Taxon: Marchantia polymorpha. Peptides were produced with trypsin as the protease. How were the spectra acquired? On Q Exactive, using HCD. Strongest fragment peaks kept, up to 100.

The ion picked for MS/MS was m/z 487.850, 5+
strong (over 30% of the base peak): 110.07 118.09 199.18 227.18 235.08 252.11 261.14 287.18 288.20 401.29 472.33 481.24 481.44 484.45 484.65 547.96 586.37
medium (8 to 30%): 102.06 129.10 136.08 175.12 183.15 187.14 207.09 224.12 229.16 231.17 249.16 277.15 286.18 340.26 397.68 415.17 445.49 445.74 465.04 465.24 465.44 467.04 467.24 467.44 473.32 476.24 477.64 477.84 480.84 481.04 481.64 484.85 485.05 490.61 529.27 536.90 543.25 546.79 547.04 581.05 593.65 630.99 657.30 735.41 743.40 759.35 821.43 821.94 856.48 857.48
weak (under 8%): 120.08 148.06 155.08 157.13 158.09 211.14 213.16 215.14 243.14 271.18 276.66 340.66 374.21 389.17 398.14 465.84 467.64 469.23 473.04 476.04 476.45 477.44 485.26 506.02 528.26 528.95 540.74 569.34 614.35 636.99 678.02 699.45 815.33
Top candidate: NHYIEHGDAGNREDKLNALIR
Match confidence: almost certain
Theoretical neutral mass: 2434.2102 Da
Matched intensity: 47%
Cleavages seen: 16 of 20
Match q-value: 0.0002
Source protein: Ribosomal protein L30 ferredoxin-like fold domain-containing protein (AXG93_4492s1460, A0A176W789)
Residues: 222-242
Species: Marchantia polymorpha
Measured neutral mass: 2434.214 Da
Order not shown by the fragments: A9-N11, R12-D14
Labelled peaks: [(175.12, "y1"), (288.20, "y2"), (401.29, "y3"), (472.33, "y4"), (586.37, "y5"), (699.45, "y6"), (614.35, "y10 2+"), (735.41, "y13 2+"), (490.61, "y13 3+"), (528.95, "y14 3+"), (821.43, "y15 2+"), (547.96, "y15 3+"), (593.65, "y16 3+"), (465.04, "y20 5+"), (252.11, "b2"), (415.17, "b3"), (528.26, "b4"), (657.30, "b5"), (397.68, "b6 2+"), (536.90, "b14 3+"), (158.09, "y1-NH3"), (271.18, "y2-NH3"), (569.34, "y5-NH3"), (235.08, "b2-NH3"), (398.14, "b3-NH3"), (389.17, "b6-NH3 2+"), (224.12, "a2"), (484.45, "p-NH3 5+"), (529.27, "int. REDK"), (543.25, "int. HYIE"), (102.06, "immonium E"), (110.07, "immonium H"), (136.08, "immonium Y"), (465.24, "y20 5+ 13C"), (465.44, "y20 5+ 13C2"), (484.65, "p-NH3 5+ 13C"), (484.85, "p-NH3 5+ 13C2"), (485.05, "p-NH3 5+ 13C3"), (821.94, "y15 2+ 13C")]